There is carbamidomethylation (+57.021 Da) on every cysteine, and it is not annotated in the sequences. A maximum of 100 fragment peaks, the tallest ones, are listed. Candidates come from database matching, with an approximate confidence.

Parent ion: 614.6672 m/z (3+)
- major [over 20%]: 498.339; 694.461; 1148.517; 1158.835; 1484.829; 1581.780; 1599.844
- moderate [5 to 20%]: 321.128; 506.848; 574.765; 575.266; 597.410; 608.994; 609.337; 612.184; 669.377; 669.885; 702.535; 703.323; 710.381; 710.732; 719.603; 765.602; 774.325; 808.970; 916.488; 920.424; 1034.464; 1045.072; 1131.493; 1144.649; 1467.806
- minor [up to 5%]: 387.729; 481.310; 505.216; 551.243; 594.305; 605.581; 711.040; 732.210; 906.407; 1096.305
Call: [Acetyl]-SLDFSKAENNPVPLIR [confident, 99%]
Modifications: acetylation on the N-terminus; Molecular formula: C82H132N22O26; Precursor error: +6.2 ppm; Bonds covered: 8 of 15; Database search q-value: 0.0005; Precursor neutral mass: 1840.980 Da; Order not fixed by the main ion series: S1-L2, S5-E8, P13-R16
Annotation:
y4-NH3 481.310
y4 498.339
b10^2 574.765
y5 597.410
p-NH3^3 608.994
y12^2 669.377
y12^2 iso1 669.885
y6 694.461
b6-NH3 703.323
b8 920.424
b9 1034.464
b10-NH3 1131.493
b10 1148.517
y13-NH3 1467.806
y13 1484.829
y14 1599.844

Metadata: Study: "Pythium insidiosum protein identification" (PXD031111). Taxon: Pythium sp. PV So7. Conditions of this sample: strain: Pi-S; material: cell-free culture filtrate; medium: Sabouraud dextrose broth; time: 7 days; treatment: 37 °C (body temperature). The proteins underwent trypsin digestion. Measurements were performed with Bruker Daltonics micrOTOF series as the instrument.